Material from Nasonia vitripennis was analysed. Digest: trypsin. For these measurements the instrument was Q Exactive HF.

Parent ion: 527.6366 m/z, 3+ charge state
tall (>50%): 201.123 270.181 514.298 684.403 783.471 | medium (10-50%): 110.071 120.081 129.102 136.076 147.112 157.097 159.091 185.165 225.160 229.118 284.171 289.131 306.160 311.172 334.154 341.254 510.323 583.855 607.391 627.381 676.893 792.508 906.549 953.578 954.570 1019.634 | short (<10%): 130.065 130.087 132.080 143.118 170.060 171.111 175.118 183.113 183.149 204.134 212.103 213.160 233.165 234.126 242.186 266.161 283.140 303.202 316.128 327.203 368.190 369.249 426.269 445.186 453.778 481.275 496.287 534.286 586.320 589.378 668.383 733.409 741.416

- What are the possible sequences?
  VEWFLNGKPLLHK, 0.99

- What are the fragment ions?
  Imm-H 110.071, Imm-F 120.081, y1-H2O 129.102, y1-NH3 130.087, y1 147.112, Imm-W 159.091, a2 201.123, b2 229.118, y2-H2O 266.161, y2 284.171, y8++ 453.778, y9++ 510.323, y10++ 583.855, y5 607.391, y11-NH3++ 668.383, y11++ 676.893, y12++ 741.416, y7 792.508, y8 906.549, y9 1019.634
Likely interfering peptide: VGIVGIPNVGK (2+, m/z 526.83): b2 157.097, y2 204.134, b3 270.181, y3 303.202, b4 369.249, b5 426.269, y5 514.298, y6 627.381, y7 684.403, y8 783.471, y10 953.578